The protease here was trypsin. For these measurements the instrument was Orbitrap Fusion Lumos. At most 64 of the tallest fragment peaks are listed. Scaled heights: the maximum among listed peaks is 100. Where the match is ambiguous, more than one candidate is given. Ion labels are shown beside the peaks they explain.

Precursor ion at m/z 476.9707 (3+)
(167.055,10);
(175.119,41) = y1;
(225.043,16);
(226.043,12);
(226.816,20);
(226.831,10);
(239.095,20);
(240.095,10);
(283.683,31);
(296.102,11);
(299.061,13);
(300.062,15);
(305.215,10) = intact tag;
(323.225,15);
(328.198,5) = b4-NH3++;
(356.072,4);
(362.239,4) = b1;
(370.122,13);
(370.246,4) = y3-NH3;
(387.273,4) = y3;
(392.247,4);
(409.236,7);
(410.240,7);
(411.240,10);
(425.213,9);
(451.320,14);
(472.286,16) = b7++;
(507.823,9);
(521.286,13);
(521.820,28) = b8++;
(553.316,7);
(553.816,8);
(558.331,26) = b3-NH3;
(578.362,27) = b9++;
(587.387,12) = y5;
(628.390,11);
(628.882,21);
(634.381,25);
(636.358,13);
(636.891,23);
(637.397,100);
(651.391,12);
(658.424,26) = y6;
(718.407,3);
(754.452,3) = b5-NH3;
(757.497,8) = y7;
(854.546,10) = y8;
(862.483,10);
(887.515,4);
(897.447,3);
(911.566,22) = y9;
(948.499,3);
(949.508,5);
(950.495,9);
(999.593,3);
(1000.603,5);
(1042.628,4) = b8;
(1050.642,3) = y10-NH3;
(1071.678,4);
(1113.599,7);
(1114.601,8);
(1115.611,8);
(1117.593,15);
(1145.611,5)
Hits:
#1 (tmtpro)-GRGPVATVLVR (99%)
Modified residues: a TMTpro tag on the N-terminus
Chemical formula: C57[13C]7H114N18[15N]2O16
Error: +0.4 ppm
Precursor neutral mass: 1427.890 Da